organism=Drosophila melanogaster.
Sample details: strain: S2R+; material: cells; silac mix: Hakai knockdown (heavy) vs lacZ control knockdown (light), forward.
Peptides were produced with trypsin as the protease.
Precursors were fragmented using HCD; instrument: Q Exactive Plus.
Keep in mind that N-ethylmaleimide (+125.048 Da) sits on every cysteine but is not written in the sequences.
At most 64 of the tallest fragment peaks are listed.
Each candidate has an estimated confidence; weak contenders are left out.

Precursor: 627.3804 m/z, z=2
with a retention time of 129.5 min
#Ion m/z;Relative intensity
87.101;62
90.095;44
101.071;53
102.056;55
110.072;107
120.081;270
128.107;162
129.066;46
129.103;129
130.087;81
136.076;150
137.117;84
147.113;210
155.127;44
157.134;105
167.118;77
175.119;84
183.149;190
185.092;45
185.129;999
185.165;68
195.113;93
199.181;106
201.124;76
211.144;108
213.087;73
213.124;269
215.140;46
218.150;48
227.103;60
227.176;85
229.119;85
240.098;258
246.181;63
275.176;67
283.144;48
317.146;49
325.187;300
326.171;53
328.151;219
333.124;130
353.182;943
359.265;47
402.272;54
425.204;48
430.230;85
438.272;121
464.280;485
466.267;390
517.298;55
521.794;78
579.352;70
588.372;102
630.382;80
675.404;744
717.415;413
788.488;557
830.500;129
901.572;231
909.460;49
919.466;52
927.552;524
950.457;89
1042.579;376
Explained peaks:
147.113: y1+ +K
246.181: y2+ +V
359.265: y3+ +L
588.372: y5+ +TQ
675.404: y6+ +S
788.488: y7+ +L
901.572: y8+ +L
240.098: b2+ +[Gln->pyro-Glu]-QQ
353.182: b3+ +I
466.267: b4+ +L
579.352: b5+ +L
129.103: y1-H2O+
130.087: y1-NH3+
325.187: a3+
438.272: a4+
317.146: internal STQ
430.230: internal LSTQ
101.071: imm Q
Potential peptides:
#1 [Gln->pyro-Glu]-QQILLSTQLVK - confident
Modified residues: cyclisation to pyroglutamate on the N-terminus
Chemical formula: C57H100N14O17
Precursor mass error: +5.7 ppm
Intensity explained: 40%
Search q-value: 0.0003
Precursor neutral mass: 1252.746 Da
Residues whose order the peaks leave open: Q1-Q2, T7-Q8